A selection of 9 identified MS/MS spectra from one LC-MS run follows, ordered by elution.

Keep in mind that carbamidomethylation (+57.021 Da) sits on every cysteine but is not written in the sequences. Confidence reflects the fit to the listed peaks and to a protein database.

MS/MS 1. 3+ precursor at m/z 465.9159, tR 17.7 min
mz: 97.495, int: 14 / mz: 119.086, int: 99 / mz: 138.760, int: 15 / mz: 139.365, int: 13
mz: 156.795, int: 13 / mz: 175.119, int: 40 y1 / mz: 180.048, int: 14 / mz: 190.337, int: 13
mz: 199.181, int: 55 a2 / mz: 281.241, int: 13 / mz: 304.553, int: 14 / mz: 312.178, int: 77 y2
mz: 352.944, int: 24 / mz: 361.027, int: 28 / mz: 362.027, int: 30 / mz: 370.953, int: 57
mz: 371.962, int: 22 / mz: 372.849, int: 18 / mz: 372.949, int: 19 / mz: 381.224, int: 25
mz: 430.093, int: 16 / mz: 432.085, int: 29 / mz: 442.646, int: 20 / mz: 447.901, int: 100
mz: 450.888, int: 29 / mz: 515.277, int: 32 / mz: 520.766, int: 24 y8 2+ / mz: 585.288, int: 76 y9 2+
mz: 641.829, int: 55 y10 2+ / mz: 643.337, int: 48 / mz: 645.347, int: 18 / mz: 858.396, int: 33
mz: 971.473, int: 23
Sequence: LLEEAKERDHR, 99%
Order not fixed by the main ion series: E4-D9

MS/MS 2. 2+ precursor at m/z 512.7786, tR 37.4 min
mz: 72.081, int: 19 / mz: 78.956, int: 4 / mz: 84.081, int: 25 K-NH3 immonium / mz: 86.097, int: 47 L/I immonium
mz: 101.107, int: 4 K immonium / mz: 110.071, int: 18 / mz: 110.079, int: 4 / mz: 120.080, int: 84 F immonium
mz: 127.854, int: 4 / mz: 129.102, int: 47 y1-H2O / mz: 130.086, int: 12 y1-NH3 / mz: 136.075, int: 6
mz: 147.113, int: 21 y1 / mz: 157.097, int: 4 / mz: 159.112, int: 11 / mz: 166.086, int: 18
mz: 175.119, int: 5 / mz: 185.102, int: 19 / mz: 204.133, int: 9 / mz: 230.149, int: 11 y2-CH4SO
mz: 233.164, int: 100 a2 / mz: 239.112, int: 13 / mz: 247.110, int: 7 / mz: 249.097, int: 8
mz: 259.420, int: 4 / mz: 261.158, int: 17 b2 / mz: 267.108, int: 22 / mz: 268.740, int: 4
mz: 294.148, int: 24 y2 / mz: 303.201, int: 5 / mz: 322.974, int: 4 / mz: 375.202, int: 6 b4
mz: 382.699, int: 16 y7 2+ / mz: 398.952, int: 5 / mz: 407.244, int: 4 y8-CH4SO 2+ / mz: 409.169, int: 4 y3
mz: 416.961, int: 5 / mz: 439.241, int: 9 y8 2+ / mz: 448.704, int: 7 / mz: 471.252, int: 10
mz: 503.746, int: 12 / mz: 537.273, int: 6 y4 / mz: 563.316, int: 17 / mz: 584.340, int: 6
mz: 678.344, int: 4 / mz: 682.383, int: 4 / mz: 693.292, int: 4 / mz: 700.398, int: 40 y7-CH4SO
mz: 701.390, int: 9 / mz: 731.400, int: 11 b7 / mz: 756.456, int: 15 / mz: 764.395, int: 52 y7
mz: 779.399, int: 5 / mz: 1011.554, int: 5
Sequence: FLGGIKDM(ox)K, 99%
Order not fixed by the main ion series: none

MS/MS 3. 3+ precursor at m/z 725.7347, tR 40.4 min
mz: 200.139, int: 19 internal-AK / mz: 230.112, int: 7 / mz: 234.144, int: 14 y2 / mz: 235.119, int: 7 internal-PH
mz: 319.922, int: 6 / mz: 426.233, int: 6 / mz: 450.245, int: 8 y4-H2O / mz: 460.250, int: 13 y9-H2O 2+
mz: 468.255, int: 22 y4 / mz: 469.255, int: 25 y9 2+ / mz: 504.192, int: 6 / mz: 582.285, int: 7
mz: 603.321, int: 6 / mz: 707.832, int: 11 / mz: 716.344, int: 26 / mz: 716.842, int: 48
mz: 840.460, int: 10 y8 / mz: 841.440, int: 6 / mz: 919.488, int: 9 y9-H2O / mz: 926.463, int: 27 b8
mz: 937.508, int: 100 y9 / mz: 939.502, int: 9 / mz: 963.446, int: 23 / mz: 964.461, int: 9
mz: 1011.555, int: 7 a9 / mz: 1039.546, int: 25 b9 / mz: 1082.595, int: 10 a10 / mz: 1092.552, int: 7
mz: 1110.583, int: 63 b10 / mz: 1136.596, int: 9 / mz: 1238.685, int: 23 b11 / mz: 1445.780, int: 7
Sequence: EDIQRGQVLAKPGTITPHSK, 90%
Order not fixed by the main ion series: E1-V8, G13-T16, P17-H18, S19-K20

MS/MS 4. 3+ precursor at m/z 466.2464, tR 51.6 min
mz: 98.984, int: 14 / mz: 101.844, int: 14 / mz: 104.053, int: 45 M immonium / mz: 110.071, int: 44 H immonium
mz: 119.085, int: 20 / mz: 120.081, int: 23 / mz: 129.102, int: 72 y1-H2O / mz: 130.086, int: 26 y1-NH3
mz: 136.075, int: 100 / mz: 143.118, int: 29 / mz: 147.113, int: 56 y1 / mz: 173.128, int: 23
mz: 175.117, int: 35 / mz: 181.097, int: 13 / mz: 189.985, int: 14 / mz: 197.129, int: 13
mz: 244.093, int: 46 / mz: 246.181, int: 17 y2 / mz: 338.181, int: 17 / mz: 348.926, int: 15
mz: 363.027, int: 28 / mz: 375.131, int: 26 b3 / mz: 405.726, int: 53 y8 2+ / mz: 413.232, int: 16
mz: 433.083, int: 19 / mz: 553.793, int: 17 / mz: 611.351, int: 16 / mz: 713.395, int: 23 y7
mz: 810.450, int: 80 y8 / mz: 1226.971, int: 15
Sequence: MDQVLPSSHVGVK, 90%
Order not fixed by the main ion series: M1-Q3, V4-L5, S7-G11

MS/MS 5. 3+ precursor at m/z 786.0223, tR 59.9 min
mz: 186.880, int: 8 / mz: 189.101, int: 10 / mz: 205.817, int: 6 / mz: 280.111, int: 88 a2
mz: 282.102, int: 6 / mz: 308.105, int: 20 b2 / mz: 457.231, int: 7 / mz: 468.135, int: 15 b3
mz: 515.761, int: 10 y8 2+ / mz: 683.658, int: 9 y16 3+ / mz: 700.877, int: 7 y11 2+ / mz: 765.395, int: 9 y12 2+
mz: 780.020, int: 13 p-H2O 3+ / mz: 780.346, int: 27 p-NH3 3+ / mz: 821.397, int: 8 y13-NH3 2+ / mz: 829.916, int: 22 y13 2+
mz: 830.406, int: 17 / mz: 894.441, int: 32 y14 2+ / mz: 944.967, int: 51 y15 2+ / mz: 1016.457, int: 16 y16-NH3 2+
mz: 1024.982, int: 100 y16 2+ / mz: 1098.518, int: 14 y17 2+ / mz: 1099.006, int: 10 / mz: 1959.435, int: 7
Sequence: CFCTEEELEKEREEQIAR, 90%
Order not fixed by the main ion series: L8-K10, E11-R18

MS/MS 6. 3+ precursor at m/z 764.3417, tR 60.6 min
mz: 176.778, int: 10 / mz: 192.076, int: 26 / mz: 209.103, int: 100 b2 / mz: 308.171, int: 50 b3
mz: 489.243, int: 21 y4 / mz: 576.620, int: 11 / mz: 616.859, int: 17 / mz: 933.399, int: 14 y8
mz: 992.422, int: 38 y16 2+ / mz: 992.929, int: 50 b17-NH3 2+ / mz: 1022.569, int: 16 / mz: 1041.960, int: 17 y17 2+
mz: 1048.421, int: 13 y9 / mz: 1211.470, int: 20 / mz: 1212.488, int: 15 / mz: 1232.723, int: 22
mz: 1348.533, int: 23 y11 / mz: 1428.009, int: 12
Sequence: AHVPFVEYHYDSQNDQADR, 90%
Order not fixed by the main ion series: A1-H2, P4-Y8, H9-Y10, S12-D15, Q16-R19

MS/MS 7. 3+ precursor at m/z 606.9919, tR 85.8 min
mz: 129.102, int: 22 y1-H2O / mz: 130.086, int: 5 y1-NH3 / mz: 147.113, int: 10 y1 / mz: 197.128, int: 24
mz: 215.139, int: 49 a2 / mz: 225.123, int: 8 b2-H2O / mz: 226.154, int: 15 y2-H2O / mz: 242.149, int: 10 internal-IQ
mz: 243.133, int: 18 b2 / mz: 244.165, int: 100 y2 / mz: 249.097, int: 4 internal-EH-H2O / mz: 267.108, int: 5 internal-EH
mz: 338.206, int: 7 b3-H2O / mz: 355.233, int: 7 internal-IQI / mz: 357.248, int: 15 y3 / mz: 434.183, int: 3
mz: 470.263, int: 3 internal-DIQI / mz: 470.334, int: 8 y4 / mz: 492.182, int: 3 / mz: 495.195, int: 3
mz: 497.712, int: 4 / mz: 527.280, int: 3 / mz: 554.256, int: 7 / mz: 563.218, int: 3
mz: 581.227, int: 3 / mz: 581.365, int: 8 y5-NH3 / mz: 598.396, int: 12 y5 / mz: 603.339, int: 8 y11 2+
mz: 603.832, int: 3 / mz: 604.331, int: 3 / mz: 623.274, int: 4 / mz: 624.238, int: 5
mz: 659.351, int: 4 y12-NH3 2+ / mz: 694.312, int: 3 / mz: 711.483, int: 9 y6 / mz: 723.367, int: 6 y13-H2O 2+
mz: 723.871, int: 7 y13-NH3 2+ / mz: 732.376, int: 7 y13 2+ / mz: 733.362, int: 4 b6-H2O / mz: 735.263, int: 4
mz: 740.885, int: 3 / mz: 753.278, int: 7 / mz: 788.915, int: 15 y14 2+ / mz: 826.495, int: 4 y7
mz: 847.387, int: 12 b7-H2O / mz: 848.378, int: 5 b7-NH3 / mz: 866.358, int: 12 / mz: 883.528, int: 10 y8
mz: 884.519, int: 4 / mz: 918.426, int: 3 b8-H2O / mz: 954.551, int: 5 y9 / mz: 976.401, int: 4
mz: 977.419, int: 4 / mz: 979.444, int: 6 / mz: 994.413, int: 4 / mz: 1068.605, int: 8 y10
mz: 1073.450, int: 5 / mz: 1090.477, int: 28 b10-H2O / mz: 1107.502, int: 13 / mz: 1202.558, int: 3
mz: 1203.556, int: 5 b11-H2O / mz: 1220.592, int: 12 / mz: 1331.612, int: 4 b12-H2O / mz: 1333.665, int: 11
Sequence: ELLEEHNAGDIQIIPK, 99%
Order not fixed by the main ion series: E1-L2

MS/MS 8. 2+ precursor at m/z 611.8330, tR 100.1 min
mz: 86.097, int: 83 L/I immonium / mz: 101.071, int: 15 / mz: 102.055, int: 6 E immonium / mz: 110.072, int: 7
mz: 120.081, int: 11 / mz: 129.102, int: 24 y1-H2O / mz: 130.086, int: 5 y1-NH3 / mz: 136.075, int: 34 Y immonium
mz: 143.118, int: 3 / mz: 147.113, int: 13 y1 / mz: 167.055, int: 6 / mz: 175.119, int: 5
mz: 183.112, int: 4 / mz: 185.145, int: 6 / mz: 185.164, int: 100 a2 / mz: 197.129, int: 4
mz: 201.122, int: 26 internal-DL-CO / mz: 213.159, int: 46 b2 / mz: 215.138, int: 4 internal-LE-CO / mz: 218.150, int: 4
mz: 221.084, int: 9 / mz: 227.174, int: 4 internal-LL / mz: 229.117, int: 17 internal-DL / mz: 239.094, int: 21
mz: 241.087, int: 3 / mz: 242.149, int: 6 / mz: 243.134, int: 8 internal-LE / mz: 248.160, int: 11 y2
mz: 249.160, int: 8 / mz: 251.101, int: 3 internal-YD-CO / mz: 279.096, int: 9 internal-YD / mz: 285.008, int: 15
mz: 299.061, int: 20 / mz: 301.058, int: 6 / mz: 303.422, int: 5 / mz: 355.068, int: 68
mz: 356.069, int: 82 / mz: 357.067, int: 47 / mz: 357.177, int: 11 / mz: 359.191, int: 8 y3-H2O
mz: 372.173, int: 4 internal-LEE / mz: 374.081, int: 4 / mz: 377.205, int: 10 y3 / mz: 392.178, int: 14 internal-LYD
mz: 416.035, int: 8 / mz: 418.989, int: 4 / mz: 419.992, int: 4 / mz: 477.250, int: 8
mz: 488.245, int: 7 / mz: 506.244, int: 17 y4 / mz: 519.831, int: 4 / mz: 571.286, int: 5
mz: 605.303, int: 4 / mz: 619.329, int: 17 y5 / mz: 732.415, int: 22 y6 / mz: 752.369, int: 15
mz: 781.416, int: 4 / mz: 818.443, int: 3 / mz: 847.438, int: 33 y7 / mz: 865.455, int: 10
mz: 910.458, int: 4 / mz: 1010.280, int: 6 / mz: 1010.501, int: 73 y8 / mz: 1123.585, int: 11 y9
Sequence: VLYDLLEETK, 99%
Order not fixed by the main ion series: none

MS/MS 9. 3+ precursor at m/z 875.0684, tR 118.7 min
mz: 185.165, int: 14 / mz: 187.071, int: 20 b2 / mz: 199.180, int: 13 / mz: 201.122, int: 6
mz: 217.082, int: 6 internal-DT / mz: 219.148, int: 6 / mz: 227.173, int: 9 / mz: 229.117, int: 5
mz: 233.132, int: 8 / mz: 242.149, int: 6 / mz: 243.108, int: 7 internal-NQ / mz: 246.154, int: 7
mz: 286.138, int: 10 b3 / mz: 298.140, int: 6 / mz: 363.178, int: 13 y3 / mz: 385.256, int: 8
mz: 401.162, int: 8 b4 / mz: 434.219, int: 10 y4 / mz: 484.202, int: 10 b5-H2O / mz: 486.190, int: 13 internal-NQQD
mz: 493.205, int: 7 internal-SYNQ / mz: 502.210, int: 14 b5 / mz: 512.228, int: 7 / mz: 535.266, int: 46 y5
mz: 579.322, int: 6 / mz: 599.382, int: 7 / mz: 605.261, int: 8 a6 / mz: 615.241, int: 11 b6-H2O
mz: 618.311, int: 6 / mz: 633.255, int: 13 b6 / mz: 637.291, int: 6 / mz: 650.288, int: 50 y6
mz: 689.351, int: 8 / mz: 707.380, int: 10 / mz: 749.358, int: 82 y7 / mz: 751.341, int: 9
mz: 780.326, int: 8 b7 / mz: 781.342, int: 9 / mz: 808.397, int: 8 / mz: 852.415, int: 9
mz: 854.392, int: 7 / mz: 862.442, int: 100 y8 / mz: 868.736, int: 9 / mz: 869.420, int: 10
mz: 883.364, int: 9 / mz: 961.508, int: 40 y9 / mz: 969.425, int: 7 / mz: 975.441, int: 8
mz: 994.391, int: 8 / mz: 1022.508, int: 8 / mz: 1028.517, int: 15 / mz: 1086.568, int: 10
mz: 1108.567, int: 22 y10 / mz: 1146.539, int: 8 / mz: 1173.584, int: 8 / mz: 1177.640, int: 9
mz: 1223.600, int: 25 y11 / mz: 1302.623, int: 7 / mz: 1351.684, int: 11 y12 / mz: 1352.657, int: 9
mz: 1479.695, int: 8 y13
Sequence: DAVDTMFSYNQQDFVIVDTAGMR, 99%
Order not fixed by the main ion series: D1-A2, S8-N10, G21-R23

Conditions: This sample is of Bacillus atrophaeus ATCC 9372 origin. The sample: strain: ATCC 9372; material: spores; extract: SDS-PAGE single band, trypsin digest. Enzymatic digestion was performed using trypsin. Instrument for these spectra: Q Exactive HF.